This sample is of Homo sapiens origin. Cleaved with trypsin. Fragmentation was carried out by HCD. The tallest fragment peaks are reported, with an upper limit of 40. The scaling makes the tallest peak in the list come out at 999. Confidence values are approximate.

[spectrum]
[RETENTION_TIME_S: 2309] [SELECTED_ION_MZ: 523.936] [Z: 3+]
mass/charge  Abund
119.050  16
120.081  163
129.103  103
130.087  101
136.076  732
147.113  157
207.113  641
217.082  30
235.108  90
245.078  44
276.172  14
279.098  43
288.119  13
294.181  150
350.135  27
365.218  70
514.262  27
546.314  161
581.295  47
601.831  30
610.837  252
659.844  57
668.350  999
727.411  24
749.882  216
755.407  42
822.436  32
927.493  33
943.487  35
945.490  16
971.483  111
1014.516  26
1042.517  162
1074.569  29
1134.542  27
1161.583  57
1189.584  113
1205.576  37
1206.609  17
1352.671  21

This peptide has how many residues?
13 residues in total.

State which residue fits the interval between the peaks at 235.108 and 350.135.
Measured gap 115.027 versus residue mass 115.027: a match to aspartate (D).

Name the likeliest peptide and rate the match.
AYDELRLQSEAFK
Assignment confidence: near certain

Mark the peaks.
120.081 = immonium F, 129.103 = y1-H2O, 130.087 = y1-NH3, 136.076 = immonium Y, 147.113 = y1, 207.113 = a2, 217.082 = internal SE, 235.108 = b2, 245.078 = internal DE, 276.172 = y2-H2O, 279.098 = internal YD, 288.119 = internal SEA, 294.181 = y2, 350.135 = b3, 365.218 = y3, 514.262 = internal DELR, 546.314 = y9++, 581.295 = y5, 601.831 = y10-H2O++, 610.837 = y10++, 668.350 = y11++, 749.882 = y12++, 822.436 = y7, 1205.576 = b10

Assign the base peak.
m/z 668.350 is due to y11++, that is, the last 11 residues (DELRLQSEAFK), charge 2+.

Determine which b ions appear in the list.
b2, b3 and b10.

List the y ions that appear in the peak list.
y1, y2, y3, y5, y7, y9, y10, y11 and y12.